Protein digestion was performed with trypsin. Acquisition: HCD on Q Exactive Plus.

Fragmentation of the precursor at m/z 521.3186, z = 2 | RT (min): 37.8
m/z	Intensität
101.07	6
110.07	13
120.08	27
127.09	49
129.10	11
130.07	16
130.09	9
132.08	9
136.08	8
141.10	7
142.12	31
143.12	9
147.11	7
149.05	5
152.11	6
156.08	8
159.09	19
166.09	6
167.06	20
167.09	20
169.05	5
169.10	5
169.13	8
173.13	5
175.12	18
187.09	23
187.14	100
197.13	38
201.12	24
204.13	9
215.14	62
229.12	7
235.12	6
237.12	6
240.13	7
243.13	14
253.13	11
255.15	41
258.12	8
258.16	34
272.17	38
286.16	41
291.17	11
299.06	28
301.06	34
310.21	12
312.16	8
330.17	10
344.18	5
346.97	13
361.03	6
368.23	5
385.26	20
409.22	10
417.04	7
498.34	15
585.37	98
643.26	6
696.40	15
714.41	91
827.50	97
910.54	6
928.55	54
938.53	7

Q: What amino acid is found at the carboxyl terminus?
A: Arginine, i.e. R.

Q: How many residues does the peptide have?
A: Number of residues: 9.

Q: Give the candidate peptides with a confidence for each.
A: ITLESLLPR
P(correct): 99%

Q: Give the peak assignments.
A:
* 187.14 = a2+
* 585.37 = y5+
* 827.50 = y7+
* 714.41 = y6+
* 215.14 = b2+
* 928.55 = y8+
* 255.15 = y2-NH3+
* 197.13 = b2-H2O+
* 272.17 = y2+
* 201.12 = internal SL
* 385.26 = y3+
* 175.12 = y1+
* 696.40 = y6-H2O+
* 498.34 = y4+
* 243.13 = internal LE
* 310.21 = b3-H2O+
* 330.17 = internal LES
* 312.16 = internal LES-H2O
* 910.54 = y8-H2O+
* 368.23 = y3-NH3+
* 344.18 = internal TLE
* 173.13 = internal SL-CO

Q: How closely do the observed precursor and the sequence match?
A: The mass error is -0.3 ppm, as the calculated m/z is 521.3188.

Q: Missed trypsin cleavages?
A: None.

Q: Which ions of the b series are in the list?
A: b2.